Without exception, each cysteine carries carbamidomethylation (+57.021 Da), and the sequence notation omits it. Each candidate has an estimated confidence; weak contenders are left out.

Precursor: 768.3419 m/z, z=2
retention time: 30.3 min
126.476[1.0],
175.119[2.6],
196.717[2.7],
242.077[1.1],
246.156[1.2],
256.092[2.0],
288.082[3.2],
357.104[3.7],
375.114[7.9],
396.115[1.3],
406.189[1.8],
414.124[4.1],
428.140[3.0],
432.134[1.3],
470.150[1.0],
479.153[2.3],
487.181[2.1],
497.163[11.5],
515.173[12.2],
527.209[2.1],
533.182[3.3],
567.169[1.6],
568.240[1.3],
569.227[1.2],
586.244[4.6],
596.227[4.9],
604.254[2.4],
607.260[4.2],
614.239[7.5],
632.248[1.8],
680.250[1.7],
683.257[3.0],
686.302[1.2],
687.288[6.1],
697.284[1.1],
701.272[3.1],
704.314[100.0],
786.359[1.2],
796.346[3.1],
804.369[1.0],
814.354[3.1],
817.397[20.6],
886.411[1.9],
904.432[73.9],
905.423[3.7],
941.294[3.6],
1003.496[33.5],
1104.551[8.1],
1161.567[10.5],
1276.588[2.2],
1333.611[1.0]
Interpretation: SN[Deamidated]GDGTVSLPSNCAR
Est. probability: 0.98
Mods: deamidation on N2
Calculated mass: 1534.6682 Da
Error: +0.7 ppm
Share of listed intensity explained: 84%
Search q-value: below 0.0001
Protein match: DUF7907 domain-containing protein (SMACR_09233, A0A8S8ZDT7)
Taxon: Sordaria macrospora
Measured neutral mass: 1534.669 Da
Residues the ladder does not order: S1-N2, S11-N12
Peak assignments:
126.476[1.0] (?),
175.119[2.6] (y1+),
196.717[2.7] (?),
242.077[1.1] (b3-H2O+),
246.156[1.2] (y2+),
256.092[2.0] (?),
288.082[3.2] (int. N[Deamidated]GD),
357.104[3.7] (b4-H2O+),
375.114[7.9] (b4+),
396.115[1.3] (?),
406.189[1.8] (y3+),
414.124[4.1] (b5-H2O+),
428.140[3.0] (?),
432.134[1.3] (b5+),
470.150[1.0] (?),
479.153[2.3] (?),
487.181[2.1] (?),
497.163[11.5] (?),
515.173[12.2] (b6-H2O+),
527.209[2.1] (?),
533.182[3.3] (b6+),
567.169[1.6] (?),
568.240[1.3] (?),
569.227[1.2] (?),
586.244[4.6] (?),
596.227[4.9] (?),
604.254[2.4] (a7+),
607.260[4.2] (y5+),
614.239[7.5] (b7-H2O+),
632.248[1.8] (b7+),
680.250[1.7] (?),
683.257[3.0] (?),
686.302[1.2] (y6-H2O+),
687.288[6.1] (y6-NH3+),
697.284[1.1] (?),
701.272[3.1] (b8-H2O+),
704.314[100.0] (y6+),
786.359[1.2] (?),
796.346[3.1] (?),
804.369[1.0] (?),
814.354[3.1] (b9-H2O+),
817.397[20.6] (y7+),
886.411[1.9] (y8-H2O+),
904.432[73.9] (y8+),
905.423[3.7] (?),
941.294[3.6] (?),
1003.496[33.5] (y9+),
1104.551[8.1] (y10+),
1161.567[10.5] (y11+),
1276.588[2.2] (y12+),
1333.611[1.0] (y13+)

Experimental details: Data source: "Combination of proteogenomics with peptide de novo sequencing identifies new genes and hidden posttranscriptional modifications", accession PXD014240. Taxonomy: Sordaria macrospora. Conditions of this sample: strain: R19027 (wild type); genotype: wild type; genome: PRJNA391581; material: mycelium; time: 7 days; medium: BMM liquid medium; method: trypsin digestion, pH 8. Protein cleavage by trypsin.